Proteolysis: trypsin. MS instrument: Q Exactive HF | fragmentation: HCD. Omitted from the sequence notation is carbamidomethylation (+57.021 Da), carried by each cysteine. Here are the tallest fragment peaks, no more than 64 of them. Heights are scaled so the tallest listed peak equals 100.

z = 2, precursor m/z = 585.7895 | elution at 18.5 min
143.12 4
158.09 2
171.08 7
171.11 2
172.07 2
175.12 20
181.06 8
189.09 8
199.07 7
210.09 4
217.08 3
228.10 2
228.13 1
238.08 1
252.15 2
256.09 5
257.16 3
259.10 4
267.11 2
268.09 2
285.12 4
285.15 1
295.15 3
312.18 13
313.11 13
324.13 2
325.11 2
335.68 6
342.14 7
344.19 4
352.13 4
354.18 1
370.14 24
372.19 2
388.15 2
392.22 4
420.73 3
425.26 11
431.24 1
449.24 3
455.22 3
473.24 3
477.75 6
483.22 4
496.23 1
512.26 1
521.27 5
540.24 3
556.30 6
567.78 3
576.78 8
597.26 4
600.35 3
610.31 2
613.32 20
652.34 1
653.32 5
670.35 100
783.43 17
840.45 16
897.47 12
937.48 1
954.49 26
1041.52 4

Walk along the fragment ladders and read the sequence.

The uncharged mass of the precursor at m/z 585.7895 (2+) is 1169.564 Da.

y series from the C-terminal end, starting value H2O + H+ (19.018):
y1 175.12: +156.10 = R
y2 312.18: +137.06 = H
y3 425.26: +113.08 = L/I
y4 556.30: +131.04 = M
y5 613.32: +57.02 = G
y6 670.35: +57.03 = G
y7 783.43: +113.08 = L/I
y8 840.45: +57.02 = G
y9 897.47: +57.02 = G
y10 954.49: +57.02 = G
y11 1041.52: +87.03 = S
How far from the last y ion to MH+? 129.05 = E

Take a proton (1.007) as the start and read the b series from the N-terminus:
b2 217.08: +216.07 = possibly D + T, or E + S
b? 388.15: +171.07 = possibly G + N

With a calculated mass of 1169.561 Da, ESGGGLGGMLHR is the matched peptide. Telling L from I takes more than these masses.

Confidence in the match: confident, 99%
Identified fragments: [(175.12, "y1"), (312.18, "y2"), (425.26, "y3"), (556.30, "y4"), (613.32, "y5"), (670.35, "y6"), (335.68, "y6²⁺"), (783.43, "y7"), (392.22, "y7²⁺"), (840.45, "y8"), (420.73, "y8²⁺"), (897.47, "y9"), (449.24, "y9²⁺"), (954.49, "y10"), (477.75, "y10²⁺"), (1041.52, "y11"), (521.27, "y11²⁺"), (217.08, "b2"), (388.15, "b5"), (158.09, "y1-NH3"), (295.15, "y2-NH3"), (653.32, "y6-NH3"), (512.26, "y11-H2O²⁺"), (199.07, "b2-H2O"), (256.09, "b3-H2O"), (313.11, "b4-H2O"), (370.14, "b5-H2O"), (483.22, "b6-H2O"), (540.24, "b7-H2O"), (597.26, "b8-H2O"), (189.09, "a2"), (576.78, "precursor-H2O²⁺"), (143.12, "internal GL-CO"), (171.11, "internal GL"), (172.07, "internal GGG"), (228.13, "internal GGL"), (259.10, "internal SGGG")]